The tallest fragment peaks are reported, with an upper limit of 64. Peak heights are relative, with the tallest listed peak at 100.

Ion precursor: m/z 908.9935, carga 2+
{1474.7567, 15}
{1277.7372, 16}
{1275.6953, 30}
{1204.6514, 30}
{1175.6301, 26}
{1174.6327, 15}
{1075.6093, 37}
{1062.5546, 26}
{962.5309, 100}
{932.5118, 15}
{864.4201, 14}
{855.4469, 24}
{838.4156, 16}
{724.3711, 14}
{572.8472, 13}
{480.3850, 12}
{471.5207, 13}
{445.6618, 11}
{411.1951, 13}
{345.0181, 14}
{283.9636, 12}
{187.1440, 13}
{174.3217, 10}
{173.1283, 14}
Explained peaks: {"y9": 962.5309, "y10": 1075.6093, "y11": 1204.6514, "y12": 1275.6953, "b10": 855.4469, "b6-H2O": 411.1951, "b9-H2O": 724.3711, "a2": 173.1283}
Suggested sequence: SLGGGGLAEIPGLSVNFTK [possible]
Precursor neutral mass: 1815.972 Da

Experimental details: Taxon: Sus scrofa. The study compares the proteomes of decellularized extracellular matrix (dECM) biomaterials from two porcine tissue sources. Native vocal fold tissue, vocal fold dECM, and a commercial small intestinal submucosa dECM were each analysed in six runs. Recorded for this sample: material: vocal fold; treatment: native (not decellularized). The protein sample was treated with trypsin for digestion. The instrument in this experiment was Orbitrap Fusion.